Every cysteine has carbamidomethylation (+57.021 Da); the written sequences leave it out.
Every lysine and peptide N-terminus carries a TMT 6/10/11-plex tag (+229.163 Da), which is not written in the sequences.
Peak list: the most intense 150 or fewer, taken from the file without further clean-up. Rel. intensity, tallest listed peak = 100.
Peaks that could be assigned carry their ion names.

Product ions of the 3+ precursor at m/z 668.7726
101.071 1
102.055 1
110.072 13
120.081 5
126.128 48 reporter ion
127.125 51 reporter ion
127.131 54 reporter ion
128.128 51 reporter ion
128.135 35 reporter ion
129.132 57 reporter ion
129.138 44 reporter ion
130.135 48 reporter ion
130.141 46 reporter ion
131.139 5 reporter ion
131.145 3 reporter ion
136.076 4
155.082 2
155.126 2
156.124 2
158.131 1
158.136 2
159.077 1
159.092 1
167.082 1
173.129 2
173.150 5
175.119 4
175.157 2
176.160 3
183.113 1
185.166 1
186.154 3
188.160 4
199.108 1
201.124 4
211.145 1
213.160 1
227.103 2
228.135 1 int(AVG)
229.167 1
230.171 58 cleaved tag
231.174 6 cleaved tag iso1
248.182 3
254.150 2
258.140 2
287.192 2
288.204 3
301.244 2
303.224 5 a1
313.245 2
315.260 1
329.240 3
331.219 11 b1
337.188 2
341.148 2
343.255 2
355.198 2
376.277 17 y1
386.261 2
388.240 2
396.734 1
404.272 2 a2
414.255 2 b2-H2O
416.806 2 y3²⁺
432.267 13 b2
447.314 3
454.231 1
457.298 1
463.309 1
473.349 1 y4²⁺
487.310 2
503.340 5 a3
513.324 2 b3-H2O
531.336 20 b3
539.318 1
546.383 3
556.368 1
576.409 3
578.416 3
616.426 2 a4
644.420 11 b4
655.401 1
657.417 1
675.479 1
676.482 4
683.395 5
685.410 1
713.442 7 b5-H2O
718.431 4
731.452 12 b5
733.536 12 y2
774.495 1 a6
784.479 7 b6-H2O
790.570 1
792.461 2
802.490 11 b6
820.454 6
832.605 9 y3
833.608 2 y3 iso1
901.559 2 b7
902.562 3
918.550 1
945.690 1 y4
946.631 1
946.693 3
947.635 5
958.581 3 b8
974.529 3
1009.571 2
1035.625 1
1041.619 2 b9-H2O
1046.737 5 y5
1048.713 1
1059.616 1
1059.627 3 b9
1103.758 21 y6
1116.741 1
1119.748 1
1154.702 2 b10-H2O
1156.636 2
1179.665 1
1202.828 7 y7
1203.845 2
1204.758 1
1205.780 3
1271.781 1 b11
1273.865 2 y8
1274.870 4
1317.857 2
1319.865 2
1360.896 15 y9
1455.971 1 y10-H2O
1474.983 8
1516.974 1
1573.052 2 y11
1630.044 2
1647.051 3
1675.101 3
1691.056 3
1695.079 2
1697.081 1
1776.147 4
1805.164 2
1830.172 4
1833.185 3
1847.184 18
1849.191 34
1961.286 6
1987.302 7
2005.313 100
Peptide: TTVISAVGTIVKK, very high, 99%
PTMs: only the fixed ones | Molecular formula: C83[13C]12H169N18[15N]3O24 | Calculated mass: 2003.2963 Da | Mass error: -0.2 ppm | Explained intensity: 65% | Bond coverage: 12 of 12 | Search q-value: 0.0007 | Organism: Homo sapiens | Precursor neutral mass: 2003.296 Da | Residues whose order the peaks leave open: none

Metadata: Taxon: Homo sapiens. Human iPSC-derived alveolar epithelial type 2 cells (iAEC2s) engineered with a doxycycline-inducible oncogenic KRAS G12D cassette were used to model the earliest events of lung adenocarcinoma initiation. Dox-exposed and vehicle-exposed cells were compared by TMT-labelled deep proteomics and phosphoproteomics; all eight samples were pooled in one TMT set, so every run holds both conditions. The sample: strain: iPSC line with NKX2-1 GFP and SFTPC tdTomato reporters; material: iPSC-derived alveolar epithelial type 2 cells; genotype: doxycycline-inducible KRAS G12D in AAVS1; extract: whole proteome; tmt mix: doxycycline vs vehicle. Proteins were digested with trypsin. MS/MS acquired on Q Exactive HF-X. Charge deconvolution was applied to those fragments whose charge was readable.